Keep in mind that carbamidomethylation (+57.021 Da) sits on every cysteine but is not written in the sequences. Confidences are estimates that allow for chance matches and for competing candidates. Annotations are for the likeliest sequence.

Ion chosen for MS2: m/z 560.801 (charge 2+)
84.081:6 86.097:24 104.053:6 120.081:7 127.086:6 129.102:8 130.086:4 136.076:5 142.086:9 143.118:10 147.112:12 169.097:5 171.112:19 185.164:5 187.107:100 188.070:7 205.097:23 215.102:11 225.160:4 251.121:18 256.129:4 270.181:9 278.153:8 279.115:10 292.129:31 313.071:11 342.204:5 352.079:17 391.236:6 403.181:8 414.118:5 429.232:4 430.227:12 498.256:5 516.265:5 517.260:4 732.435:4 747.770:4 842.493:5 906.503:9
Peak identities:
m/z 147.112: y1
m/z 278.153: y2
m/z 391.236: y3
m/z 732.435: y6
m/z 906.503: y8
m/z 215.102: b2
m/z 129.102: y1-H2O
m/z 130.086: y1-NH3
m/z 187.107: a2
m/z 342.204: internal VEL
m/z 403.181: internal SSVE
m/z 429.232: internal SVEL
m/z 84.081: Imm-K-NH3
m/z 86.097: Imm-L/I
m/z 104.053: Imm-M
Interpretation: DVSSVELLMK (confidence 0.99)
Chemical formula: C48H85N11O17S; Calculated mass: 1119.5846 Da; Share of listed intensity explained: 47%; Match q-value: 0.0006; Residues the ladder does not order: D1-V2, V5-L7

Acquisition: The proteins had been digested by trypsin. Setup: Q Exactive HF, HCD.